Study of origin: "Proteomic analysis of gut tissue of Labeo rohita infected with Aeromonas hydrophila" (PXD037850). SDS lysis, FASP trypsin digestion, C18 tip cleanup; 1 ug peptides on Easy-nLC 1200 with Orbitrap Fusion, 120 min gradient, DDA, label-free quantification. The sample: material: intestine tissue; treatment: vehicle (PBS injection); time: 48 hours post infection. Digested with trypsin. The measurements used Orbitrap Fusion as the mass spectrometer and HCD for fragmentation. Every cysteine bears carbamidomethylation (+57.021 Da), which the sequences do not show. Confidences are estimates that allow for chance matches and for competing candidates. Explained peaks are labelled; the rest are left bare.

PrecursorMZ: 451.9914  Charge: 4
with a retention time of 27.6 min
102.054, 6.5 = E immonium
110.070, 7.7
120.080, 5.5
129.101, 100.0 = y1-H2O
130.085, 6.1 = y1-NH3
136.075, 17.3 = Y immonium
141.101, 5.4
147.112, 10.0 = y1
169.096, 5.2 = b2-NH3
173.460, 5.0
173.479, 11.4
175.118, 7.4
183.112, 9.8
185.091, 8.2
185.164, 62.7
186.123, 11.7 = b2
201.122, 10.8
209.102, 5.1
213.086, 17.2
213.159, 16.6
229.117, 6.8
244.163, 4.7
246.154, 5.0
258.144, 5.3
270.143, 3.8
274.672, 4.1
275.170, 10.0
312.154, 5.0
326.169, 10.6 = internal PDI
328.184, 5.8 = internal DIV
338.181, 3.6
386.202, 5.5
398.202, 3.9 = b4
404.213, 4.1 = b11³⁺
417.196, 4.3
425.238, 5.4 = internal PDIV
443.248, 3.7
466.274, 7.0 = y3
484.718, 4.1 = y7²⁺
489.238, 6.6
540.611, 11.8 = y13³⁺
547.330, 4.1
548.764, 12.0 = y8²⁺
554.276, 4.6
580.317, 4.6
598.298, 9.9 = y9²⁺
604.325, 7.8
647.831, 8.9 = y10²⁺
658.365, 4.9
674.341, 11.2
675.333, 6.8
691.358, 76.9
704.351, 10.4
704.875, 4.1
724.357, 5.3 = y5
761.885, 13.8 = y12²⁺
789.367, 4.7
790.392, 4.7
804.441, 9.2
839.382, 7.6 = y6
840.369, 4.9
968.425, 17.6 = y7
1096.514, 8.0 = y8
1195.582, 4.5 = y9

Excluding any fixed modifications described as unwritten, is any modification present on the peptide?
No, nothing to report.

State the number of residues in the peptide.
Length: 15 residues.

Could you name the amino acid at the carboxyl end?
It is lysine (K).

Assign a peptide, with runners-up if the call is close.
GKPDIVVKEDEEYRK, probability 99%

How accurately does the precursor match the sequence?
Calc. m/z 451.9914, error -0.1 ppm.

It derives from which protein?
Acetyl-mitochondrial (ROHU_004599, A0A498NL67), residues 244 to 258; it is shared, with other genes numbering 1.

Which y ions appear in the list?
y1, y3, y5, y6, y7, y8, y9, y10, y12 and y13.

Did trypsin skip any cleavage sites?
Yes, 2; the enzyme did not cut after K8 and R14.